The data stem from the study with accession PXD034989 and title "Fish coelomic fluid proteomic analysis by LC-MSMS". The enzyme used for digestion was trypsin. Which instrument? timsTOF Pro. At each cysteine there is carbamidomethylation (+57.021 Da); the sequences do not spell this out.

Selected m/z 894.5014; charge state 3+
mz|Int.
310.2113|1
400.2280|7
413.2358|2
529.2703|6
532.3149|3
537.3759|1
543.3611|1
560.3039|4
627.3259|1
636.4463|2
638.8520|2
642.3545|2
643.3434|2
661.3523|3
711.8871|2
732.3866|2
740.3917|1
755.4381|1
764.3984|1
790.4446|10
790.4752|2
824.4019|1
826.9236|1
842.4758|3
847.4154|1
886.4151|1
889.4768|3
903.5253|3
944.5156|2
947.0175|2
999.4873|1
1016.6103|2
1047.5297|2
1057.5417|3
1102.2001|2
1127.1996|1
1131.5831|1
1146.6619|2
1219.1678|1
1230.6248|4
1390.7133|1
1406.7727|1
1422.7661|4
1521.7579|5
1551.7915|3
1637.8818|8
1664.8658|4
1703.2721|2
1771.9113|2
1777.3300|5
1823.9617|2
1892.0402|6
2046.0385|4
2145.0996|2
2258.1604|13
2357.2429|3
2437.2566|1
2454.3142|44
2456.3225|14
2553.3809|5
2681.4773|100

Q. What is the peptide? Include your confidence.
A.
#1 KVPVLVGTTNHEFGWILPQALFSK	high, 99%

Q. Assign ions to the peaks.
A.
310.2113: b6-NH3^2
537.3759: b5
636.4463: b6
711.8871: b13^2
740.3917: b14^2
790.4446: y7
903.5253: y8
1016.6103: y9
1146.6619: b11
1406.7727: y12
1422.7661: b13
1892.0402: b17
2046.0385: y18
2145.0996: y19
2258.1604: y20
2357.2429: y21
2437.2566: y22-NH3
2454.3142: y22
2553.3809: y23
2681.4773: precursor

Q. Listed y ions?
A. y7, y8, y9, y12, y18, y19, y20, y21, y22 and y23.

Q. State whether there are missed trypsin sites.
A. Missed sites: 1, after K1.

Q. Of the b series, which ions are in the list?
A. b5, b6, b11, b13, b14 and b17.

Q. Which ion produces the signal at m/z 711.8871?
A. m/z 711.8871 is labelled b13^2, which refers to the first 13 residues (KVPVLVGTTNHEF), charge 2+.